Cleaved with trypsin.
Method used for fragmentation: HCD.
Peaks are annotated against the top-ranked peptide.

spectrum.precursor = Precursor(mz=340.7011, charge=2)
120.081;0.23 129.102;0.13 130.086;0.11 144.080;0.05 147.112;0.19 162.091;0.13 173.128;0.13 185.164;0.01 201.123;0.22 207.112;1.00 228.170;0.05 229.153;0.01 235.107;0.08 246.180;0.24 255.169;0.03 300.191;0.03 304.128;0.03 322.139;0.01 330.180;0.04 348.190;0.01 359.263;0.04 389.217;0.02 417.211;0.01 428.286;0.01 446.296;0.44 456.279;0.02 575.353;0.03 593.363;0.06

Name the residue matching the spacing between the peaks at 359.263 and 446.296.
Peak-to-peak difference 87.033; matches serine (S), residue mass 87.032.

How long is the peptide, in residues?
Its length is 6 residues.

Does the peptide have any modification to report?
No, none.

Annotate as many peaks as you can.
y1 +K 147.112
y2 +V 246.180
y3 +L 359.263
y4 +S 446.296
y5 +F 593.363
b2 +SF 235.107
b3 +S 322.139
y1-18 129.102
y1-17 130.086
y2-18 228.170
y2-17 229.153
y4-18 428.286
y5-18 575.353
b3-18 304.128
b4-18 417.211
a2 207.112
internal SL-28 173.128
internal SL 201.123
internal SLV 300.191
internal FSL-18 330.180
internal FSL 348.190
immonium F 120.081

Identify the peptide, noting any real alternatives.
SFSLVK - 0.99

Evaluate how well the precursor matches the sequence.
The calculated m/z is 340.7025, so the error is -4.2 ppm.

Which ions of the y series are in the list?
y1, y2, y3, y4 and y5.

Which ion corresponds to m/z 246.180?
It is y2 at m/z 246.180: the last 2 residues (VK), charge 1+.

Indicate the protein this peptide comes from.
Negative elongation factor B (NELFB, Q8WX92), residues 100 to 105; it is shared, with other genes numbering 2.